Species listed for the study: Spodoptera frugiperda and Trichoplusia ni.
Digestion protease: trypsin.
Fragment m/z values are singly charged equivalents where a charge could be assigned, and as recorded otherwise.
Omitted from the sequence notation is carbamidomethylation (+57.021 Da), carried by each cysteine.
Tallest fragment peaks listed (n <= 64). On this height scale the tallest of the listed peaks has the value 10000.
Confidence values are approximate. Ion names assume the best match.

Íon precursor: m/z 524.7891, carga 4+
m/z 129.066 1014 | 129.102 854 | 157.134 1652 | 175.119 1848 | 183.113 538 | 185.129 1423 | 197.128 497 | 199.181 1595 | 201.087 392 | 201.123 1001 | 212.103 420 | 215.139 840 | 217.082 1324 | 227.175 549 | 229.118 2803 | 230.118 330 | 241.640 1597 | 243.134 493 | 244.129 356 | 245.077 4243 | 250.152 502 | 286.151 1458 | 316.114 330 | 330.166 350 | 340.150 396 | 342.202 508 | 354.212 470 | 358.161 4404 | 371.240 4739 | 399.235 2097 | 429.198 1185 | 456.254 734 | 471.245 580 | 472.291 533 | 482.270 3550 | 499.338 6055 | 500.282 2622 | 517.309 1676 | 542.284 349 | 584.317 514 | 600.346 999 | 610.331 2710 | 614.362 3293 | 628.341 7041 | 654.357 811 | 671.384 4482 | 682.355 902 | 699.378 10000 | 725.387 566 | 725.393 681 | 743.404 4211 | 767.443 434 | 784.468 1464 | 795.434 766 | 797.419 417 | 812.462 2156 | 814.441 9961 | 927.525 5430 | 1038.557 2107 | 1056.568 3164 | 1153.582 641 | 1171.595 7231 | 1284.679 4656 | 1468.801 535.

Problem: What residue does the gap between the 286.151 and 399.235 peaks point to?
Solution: The gap comes to 113.084. The residue that fits is leucine or isoleucine (L/I), residue mass 113.084.

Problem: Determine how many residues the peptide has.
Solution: The peptide is 18 residues long.

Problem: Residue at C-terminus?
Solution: The residue is arginine (R).

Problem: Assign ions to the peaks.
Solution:
157.134 → AL-CO internal
175.119 → y1
185.129 → AL internal
197.128 → PV internal
199.181 → LL-CO internal
201.087 → AE internal
201.123 → LD-CO internal
215.139 → LT internal
217.082 → DE-CO internal
227.175 → LL internal
229.118 → LD internal
230.118 → LD internal 13C
241.640 → b4-H2O 2+
243.134 → EL internal
244.129 → DK internal
245.077 → DE internal
286.151 → b2
316.114 → AED internal
340.150 → LDE-H2O internal
342.202 → LLD internal
354.212 → y3-NH3
358.161 → LDE internal
371.240 → y3
399.235 → b3
429.198 → DELA internal
471.245 → LLDE internal
472.291 → a4
482.270 → b4-H2O
499.338 → y4
500.282 → b4
600.346 → a5
610.331 → b5-H2O
614.362 → y5
628.341 → b5
671.384 → a6
682.355 → b6-NH3
699.378 → b6
725.393 → y6-H2O
743.404 → y6
784.468 → a7
795.434 → b7-NH3
797.419 → y7-NH3
812.462 → b7
814.441 → y7
927.525 → y8
1038.557 → y9-H2O
1056.568 → y9
1153.582 → y10-H2O
1171.595 → y10
1284.679 → y11
1468.801 → y13

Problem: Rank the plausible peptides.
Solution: RELTQALLDELAEDKPVR (99%)

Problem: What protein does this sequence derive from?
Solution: Protein krasavietz (LOC118277949, A0A9R0EQT0, Spodoptera frugiperda), residues 256 to 273; it is shared, with other genes numbering 1.

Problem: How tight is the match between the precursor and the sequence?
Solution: The calculated value is m/z 524.7891, and the resulting error is 0.0 ppm.